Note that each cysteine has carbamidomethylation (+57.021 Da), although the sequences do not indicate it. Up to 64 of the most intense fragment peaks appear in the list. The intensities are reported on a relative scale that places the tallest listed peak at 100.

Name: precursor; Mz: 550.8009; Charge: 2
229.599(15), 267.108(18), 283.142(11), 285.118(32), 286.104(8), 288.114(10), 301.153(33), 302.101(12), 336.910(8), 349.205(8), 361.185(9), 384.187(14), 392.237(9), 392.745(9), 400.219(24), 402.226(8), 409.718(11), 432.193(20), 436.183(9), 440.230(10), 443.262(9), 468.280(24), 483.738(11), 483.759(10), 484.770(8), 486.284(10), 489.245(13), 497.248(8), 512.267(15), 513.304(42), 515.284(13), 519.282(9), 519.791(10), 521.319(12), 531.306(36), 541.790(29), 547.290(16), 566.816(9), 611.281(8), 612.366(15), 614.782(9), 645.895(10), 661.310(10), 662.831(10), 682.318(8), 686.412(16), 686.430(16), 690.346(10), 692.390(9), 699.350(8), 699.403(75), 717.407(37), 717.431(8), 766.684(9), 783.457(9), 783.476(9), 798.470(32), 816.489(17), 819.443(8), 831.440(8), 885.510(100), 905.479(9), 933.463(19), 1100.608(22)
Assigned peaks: nothing assigned
Possible peptides: unknown
Measured neutral mass: 1099.587 Da

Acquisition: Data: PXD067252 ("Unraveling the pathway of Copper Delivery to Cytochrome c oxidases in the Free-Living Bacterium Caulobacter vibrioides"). Source species: Caulobacter vibrioides NA1000. Sample details: strain: NA1000; material: whole cells. Enzyme used for proteolysis: trypsin. Source instrument: timsTOF Pro.